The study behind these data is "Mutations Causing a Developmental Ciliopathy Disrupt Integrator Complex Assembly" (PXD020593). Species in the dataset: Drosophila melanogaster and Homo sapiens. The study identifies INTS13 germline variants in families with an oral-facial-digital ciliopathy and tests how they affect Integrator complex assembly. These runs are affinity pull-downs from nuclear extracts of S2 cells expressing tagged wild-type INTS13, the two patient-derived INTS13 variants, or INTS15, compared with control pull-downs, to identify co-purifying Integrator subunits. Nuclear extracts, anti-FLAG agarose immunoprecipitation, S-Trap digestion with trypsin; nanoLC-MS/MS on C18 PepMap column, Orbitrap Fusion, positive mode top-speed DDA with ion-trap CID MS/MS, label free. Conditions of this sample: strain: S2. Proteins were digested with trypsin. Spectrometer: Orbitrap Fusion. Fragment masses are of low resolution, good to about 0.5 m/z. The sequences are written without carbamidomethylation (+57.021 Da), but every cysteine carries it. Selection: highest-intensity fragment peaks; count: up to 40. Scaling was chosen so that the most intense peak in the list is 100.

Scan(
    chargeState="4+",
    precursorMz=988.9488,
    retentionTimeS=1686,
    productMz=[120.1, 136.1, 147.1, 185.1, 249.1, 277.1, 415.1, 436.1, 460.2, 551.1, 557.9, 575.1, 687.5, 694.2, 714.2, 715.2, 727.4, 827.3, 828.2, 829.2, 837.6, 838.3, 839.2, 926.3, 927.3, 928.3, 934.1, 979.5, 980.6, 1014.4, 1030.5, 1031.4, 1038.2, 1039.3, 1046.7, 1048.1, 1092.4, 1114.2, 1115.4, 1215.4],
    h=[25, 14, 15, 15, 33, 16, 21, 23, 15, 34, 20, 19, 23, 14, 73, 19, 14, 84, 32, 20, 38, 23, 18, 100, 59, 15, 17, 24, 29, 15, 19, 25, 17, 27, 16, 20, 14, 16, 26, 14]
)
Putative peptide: ENTDKINAIDFAPNGEHLISCSEDDQIVIYDCEK - 0.90
Molecular formula: C167H258N44O63S2
Precursor mass error: -3.0 ppm
Cleavages seen: 11 of 33
Protein's organism: Drosophila melanogaster
Observed mass: 3951.766 Da
Residues whose order the peaks leave open: E1-D4, K5-D10, F11-H17, L18-S20, C21-Q26, C32-E33
Assignments:
ion	m/z
y1 +K	147.1
y3 +CE	436.1
y4 +D	551.1
y5 +Y	714.2
y6 +I	827.3
y7 +V	926.3
y8 +I	1039.3
b4	460.2
b10++	557.9
b17++	934.1
b20+++ +LIS	727.4
y27+++ or b19++	1046.7
imm F	120.1
imm Y	136.1
y5 13C	715.2
y6 13C	828.2
y7 13C	927.3